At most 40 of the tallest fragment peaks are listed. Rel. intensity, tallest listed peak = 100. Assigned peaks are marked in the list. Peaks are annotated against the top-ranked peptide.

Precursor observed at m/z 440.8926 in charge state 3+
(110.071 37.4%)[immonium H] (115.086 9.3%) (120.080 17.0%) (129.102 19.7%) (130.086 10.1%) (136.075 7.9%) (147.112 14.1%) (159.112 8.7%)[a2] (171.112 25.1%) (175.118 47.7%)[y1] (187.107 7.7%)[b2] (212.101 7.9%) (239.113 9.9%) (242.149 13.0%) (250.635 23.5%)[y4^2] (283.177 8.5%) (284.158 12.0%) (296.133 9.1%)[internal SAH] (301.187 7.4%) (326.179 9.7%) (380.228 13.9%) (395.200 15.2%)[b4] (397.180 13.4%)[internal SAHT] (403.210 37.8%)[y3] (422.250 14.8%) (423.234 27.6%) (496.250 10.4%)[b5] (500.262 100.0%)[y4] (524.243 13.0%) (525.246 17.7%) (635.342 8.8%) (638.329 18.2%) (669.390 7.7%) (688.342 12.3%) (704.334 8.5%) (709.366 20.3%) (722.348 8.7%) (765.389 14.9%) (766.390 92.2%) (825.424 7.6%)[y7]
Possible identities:
1. VSAHTPLDPPMR, 0.99
PTMs: none; Elemental formula: C57H93N17O17S; Calculated monoisotopic mass: 1319.6656 Da; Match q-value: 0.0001; Protein: UPF0561 protein C2orf68 (C2orf68, Q2NKX9); Protein positions: 137-148; Organism: Homo sapiens; Precursor neutral mass: 1319.656 Da; Order not fixed by the main ion series: V1-S2, A3-H4, P6-D8, P10-M11

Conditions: The origin of the sample is Homo sapiens. Proteins were proteolysed with trypsin. Tandem mass spectra were obtained on Orbitrap Exploris 480 by means of HCD fragmentation.